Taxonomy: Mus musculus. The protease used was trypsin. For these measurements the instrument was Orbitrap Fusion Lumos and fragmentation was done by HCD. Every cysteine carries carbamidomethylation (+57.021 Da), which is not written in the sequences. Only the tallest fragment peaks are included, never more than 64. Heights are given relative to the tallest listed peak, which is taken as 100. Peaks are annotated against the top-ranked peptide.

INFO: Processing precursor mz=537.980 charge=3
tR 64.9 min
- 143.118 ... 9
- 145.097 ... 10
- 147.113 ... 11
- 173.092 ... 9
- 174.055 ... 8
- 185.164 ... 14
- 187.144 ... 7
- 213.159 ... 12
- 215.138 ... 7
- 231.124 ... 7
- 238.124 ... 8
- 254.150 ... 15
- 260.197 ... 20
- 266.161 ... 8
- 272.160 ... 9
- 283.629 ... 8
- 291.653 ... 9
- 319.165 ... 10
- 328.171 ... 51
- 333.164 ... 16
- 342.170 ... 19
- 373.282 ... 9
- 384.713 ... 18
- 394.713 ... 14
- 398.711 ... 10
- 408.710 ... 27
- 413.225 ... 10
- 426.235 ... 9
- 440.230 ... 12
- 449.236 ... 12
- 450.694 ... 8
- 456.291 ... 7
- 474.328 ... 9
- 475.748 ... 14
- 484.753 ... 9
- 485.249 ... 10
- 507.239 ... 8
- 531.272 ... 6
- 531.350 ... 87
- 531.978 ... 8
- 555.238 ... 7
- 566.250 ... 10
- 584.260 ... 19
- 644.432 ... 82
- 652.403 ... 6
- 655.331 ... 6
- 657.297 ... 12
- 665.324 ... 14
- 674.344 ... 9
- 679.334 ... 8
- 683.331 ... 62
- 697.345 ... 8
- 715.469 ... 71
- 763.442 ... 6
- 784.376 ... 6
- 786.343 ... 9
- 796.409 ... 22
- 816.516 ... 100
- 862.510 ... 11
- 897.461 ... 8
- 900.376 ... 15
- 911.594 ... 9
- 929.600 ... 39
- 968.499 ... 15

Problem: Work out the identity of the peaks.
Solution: y1 +K = 147.113 | y2 +L = 260.197 | y3 +I = 373.282 | y3^2 = 187.144 | y4 +T = 474.328 | y5 +G = 531.350 | y6 +L = 644.432 | y7 +A = 715.469 | y8 +T = 816.516 | y9 +L = 929.600 | b2 +KH = 266.161 | b5 +GCT = 584.260 | b6 +V = 683.331 | b6^2 = 342.170 | b7 +L = 796.409 | b7^2 = 398.711 | b8 +T = 897.461 | b8^2 = 449.236 | b9 +A = 968.499 | b9^2 = 484.753 | y9-H2O = 911.594 | b5-H2O = 566.250 | b5-H2O^2 = 283.629 | b6-H2O = 665.324 | b6-H2O^2 = 333.164 | b8-H2O^2 = 440.230 | b9-H2O^2 = 475.748 | a6 = 655.331 | parent-H2O^3 = 531.978 | internal TA-CO = 145.097 | internal TA = 173.092 | internal VL-CO = 185.164 | internal VL = 213.159 | internal LT = 215.138 | internal LGT-H2O = 254.150 | internal LGT = 272.160

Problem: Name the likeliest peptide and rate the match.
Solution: {"KHGCTVLTALGTILK": "99%"}

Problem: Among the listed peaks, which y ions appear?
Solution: y1, y2, y3, y4, y5, y6, y7, y8 and y9.

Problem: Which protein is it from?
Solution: Myoglobin (Mb, P04247), residues 64 to 78.

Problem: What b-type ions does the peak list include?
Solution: b2, b5, b6, b7, b8 and b9.

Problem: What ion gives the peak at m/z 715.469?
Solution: The ion y7 gives the peak at m/z 715.469; it corresponds to the last 7 residues (ALGTILK), charge 1+.